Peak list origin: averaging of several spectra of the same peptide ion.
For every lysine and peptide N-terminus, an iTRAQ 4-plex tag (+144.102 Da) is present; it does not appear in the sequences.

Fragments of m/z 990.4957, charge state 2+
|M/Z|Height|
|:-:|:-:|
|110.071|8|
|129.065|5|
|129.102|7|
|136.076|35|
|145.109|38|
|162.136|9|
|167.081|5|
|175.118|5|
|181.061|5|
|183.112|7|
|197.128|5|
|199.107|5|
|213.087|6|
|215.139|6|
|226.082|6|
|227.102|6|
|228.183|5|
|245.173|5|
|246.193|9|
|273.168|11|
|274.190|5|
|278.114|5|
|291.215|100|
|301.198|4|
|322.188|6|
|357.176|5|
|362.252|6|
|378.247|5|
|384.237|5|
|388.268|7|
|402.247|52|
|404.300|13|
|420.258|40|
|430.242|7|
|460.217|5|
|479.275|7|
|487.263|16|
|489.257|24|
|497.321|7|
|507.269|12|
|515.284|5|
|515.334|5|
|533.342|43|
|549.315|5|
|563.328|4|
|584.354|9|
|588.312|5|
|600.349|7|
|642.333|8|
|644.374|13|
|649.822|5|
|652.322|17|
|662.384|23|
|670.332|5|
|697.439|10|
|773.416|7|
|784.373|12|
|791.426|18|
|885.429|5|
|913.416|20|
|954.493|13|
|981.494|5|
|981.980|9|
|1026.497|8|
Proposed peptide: QFSYNELYEEIEK
Assignment confidence: almost certain
Other contenders: none
Monoisotopic mass: 1978.9768 Da
Bond coverage: 11 of 12
Fragment assignments: y1 at 291.215, y2 at 420.258, y3 at 533.342, y4 at 662.384, y5 at 791.426, y6 at 954.493, b1 at 273.168, b3 at 507.269, b4 at 670.332, b5 at 784.373, b6 at 913.416, b7 at 1026.497, y1-17 at 274.190, y2-18 at 402.247, y3-18 at 515.334, y4-18 at 644.374, y5-18 at 773.416, b3-18 at 489.257, b4-18 at 652.322, a1 at 245.173, a3 at 479.275, a4 at 642.333, a6 at 885.429, p-18^2 at 981.494, p-17^2 at 981.980, internal-YN at 278.114, internal-NEL at 357.176, imm. Y at 136.076, cleaved tag at 145.109

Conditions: Sample origin: Plasmodium falciparum. Fragment ions were generated by HCD.